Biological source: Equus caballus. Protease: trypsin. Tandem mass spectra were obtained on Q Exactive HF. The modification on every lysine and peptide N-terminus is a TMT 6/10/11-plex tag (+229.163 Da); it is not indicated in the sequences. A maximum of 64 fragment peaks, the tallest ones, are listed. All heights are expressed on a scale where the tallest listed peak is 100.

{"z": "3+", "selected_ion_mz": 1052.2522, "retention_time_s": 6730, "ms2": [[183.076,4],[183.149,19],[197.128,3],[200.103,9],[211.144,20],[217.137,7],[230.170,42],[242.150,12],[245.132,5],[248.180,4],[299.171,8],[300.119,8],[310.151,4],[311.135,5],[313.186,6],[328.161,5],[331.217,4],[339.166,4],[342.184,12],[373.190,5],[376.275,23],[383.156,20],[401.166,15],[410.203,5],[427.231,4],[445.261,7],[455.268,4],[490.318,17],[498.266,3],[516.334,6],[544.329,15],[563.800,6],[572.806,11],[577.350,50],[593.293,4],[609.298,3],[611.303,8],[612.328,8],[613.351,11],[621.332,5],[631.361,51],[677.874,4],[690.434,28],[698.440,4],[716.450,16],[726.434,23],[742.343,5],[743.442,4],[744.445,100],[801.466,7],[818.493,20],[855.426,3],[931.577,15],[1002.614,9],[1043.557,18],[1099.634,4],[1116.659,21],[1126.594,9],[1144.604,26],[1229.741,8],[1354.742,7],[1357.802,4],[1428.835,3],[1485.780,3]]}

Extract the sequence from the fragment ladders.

Precursor record: m/z 1052.2522 | charge 3+ | neutral mass 3153.735 Da.

y-ion ladder, read starting at the C-terminus, from H2O plus a proton (19.018):
y1 376.275: +357.257 = K(+229.16)
y2 490.318: +114.043 = N
y3 577.350: +87.032 = S
y4 690.434: +113.084 = L/I
y5 818.493: +128.059 = Q
y6 931.577: +113.084 = L/I
y7 1002.614: +71.037 = A
y8 1116.659: +114.045 = N
y9 1229.741: +113.082 = L/I
y10 1357.802: +128.061 = Q
y11 1428.835: +71.033 = A
Final y -> MH+: 1725.91 = a gap (residues unknown)

In the b series, reading runs from the N-terminus and begins at a proton (1.007):
b1 331.217: +330.210 = T with the terminal +229.16
b2 445.261: +114.044 = N
b3 544.329: +99.068 = V
b4 631.361: +87.032 = S
b5 744.445: +113.084 = L/I
b? 1043.557: +299.112 = a gap (residues unknown)
b? 1144.604: +101.047 = T
b? 1354.742: +210.138 = a gap that fits L/I + P (order open)
b? 1485.780: +131.038 = M

The complement of y 1428.835 lies 241.13 from b 1485.780: a gap that fits L/I + Q (order open)

So far the sequence reads TNVSL<gap 299.112>T<gap 210.138>M<gap 241.13>AQLNALQLSNK, with masses in place of the unread parts. Read L as L or I.

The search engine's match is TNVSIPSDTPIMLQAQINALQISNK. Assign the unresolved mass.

Gap 299.112 -> PSD (299.112)
Gap 210.138 -> PI (210.137)
Gap 241.13 -> LQ (241.143)
The peptide's calculated mass is 3153.747 Da.

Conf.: confident
Annotation: 376.275 -> y1 | 490.318 -> y2 | 577.350 -> y3 | 690.434 -> y4 | 818.493 -> y5 | 931.577 -> y6 | 1002.614 -> y7 | 1116.659 -> y8 | 1229.741 -> y9 | 1357.802 -> y10 | 1428.835 -> y11 | 331.217 -> b1 | 445.261 -> b2 | 544.329 -> b3 | 631.361 -> b4 | 744.445 -> b5 | 1043.557 -> b8 | 1144.604 -> b9 | 1354.742 -> b11 | 1485.780 -> b12 | 801.466 -> y5-NH3 | 1099.634 -> y8-NH3 | 613.351 -> b4-H2O | 726.434 -> b5-H2O | 1126.594 -> b9-H2O | 516.334 -> a3 | 716.450 -> a5 | 183.149 -> internal-IP-CO | 200.103 -> internal-QA | 211.144 -> internal-IP | 217.137 -> internal-IM-CO | 242.150 -> internal-LQ | 245.132 -> internal-IM | 299.171 -> internal-INA | 300.119 -> internal-PSD | 313.186 -> internal-LQA | 328.161 -> internal-QAQ | 342.184 -> internal-PIM | 373.190 -> internal-MLQ | 401.166 -> internal-PSDT | 427.231 -> internal-AQIN | 455.268 -> internal-PIML | 611.303 -> internal-PSDTPI | 230.170 -> cleaved tag